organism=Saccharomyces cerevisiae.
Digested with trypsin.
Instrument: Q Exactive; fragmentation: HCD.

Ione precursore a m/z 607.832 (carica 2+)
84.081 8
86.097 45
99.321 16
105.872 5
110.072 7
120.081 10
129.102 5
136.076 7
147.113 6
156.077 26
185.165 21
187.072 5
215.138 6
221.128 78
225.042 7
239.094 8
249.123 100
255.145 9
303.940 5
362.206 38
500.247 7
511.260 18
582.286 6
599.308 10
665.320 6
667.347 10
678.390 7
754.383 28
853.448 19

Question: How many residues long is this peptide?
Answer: 12 residues.

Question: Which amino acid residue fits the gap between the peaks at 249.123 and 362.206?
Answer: A residue mass of 113.084, that of leucine or isoleucine (L/I), matches the observed gap of 113.083.

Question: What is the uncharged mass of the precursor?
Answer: That works out to 1213.649 Da: (m/z − 1.00728) × 2.

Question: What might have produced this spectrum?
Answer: TFLVSGVAANVH, 99%

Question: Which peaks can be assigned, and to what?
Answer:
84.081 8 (unknown)
86.097 45 (imm L/I)
99.321 16 (unknown)
105.872 5 (unknown)
110.072 7 (imm H)
120.081 10 (imm F)
129.102 5 (unknown)
136.076 7 (unknown)
147.113 6 (unknown)
156.077 26 (y1)
185.165 21 (unknown)
187.072 5 (unknown)
215.138 6 (unknown)
221.128 78 (a2)
225.042 7 (unknown)
239.094 8 (unknown)
249.123 100 (b2)
255.145 9 (y2)
303.940 5 (unknown)
362.206 38 (b3)
500.247 7 (unknown)
511.260 18 (y5)
582.286 6 (unknown)
599.308 10 (unknown)
665.320 6 (unknown)
667.347 10 (y7)
678.390 7 (unknown)
754.383 28 (y8)
853.448 19 (y9)

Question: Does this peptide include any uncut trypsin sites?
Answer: None were missed.